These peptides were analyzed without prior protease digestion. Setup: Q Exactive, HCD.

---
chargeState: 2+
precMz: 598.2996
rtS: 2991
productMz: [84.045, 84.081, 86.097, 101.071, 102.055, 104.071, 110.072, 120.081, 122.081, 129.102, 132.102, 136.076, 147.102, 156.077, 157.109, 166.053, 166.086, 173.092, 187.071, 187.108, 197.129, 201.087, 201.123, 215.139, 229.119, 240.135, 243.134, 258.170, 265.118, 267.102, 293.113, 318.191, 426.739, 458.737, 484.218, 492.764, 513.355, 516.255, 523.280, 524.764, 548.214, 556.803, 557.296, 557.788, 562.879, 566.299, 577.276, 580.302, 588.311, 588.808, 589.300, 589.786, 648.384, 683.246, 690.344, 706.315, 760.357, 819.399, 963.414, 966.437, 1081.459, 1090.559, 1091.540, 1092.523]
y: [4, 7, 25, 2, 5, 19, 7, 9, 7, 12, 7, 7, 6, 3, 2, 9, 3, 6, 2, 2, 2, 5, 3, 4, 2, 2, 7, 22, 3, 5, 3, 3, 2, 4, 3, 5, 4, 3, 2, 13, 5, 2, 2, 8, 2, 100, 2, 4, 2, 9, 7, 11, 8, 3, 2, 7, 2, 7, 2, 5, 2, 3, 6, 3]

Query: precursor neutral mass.
1194.585 Da, i.e. (m/z − 1.00728) × 2.

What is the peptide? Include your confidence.
REM[Oxidation]DVIRNF 95%

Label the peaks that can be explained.
566.299 is prec-CH4SO 2+, 86.097 is immonium L/I, 589.786 is prec-NH3 2+, 120.081 is immonium F, 648.384 is y5, 589.300 is prec-H2O 2+, 548.214 is b4, 102.055 is immonium E, 458.737 is b7 2+, 84.045 is immonium E-H2O, 166.086 is y1, 484.218 is b4-CH4SO, 760.357 is b6
Looks chimeric with: REYQELM[Oxidation]NV, 2+, precursor 599.28. Ions: 577.276 is b4, 706.315 is b5, 819.399 is b6, 966.437 is b7